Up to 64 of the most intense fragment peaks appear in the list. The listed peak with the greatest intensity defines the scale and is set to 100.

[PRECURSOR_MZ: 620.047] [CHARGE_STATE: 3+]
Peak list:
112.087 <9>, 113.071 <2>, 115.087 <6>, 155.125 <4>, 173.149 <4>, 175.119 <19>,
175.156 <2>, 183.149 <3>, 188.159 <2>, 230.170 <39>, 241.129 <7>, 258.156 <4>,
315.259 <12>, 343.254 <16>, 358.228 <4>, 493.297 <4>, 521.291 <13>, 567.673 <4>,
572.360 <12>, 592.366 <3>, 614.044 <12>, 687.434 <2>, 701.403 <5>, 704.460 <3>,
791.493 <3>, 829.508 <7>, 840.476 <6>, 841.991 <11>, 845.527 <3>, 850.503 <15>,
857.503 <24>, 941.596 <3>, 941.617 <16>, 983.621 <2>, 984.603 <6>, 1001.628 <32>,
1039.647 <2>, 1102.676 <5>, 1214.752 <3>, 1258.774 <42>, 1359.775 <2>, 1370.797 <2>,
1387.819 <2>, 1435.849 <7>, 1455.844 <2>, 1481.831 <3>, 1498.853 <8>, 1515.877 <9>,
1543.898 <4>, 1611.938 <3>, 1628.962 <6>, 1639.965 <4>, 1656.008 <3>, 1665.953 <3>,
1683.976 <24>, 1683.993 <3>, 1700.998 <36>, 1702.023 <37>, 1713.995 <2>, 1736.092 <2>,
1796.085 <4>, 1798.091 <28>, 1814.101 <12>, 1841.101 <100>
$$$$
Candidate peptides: {"[TMT6plex]-IQETRPLSATK[TMT6plex]R": "confident"}
PTMs: a TMT 6/10/11-plex tag on the N-terminus and a TMT 6/10/11-plex tag on K11; Molecular formula: C75[13C]8H146N22[15N]2O23; Theoretical neutral mass: 1857.1202 Da; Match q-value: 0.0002; Order taken from the database: P6-L7, A9-K11
Assignments: 112.087 -> imm(R-NH3), 175.119 -> y1+, 230.170 -> cleaved tag, 315.259 -> a1+, 343.254 -> b1+, 572.360 -> a3+, 614.044 -> precursor-H2O+++, 687.434 -> y4-NH3+, 701.403 -> b4+, 704.460 -> y4+, 791.493 -> y5+, 829.508 -> a5+, 840.476 -> b5-NH3+, 857.503 -> b5+, 983.621 -> y7-H2O+, 984.603 -> y7-NH3+, 1001.628 -> y7+, 1258.774 -> y9+, 1370.797 -> y10-NH3+, 1387.819 -> y10+, 1498.853 -> y11-NH3+, 1515.877 -> y11+

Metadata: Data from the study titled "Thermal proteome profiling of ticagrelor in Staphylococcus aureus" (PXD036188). Source species: Staphylococcus aureus. The sample: tmt mix: ticagrelor doses and temperatures (2D thermal proteome profiling). Protease for the digest: trypsin. The measurements were made on Q Exactive.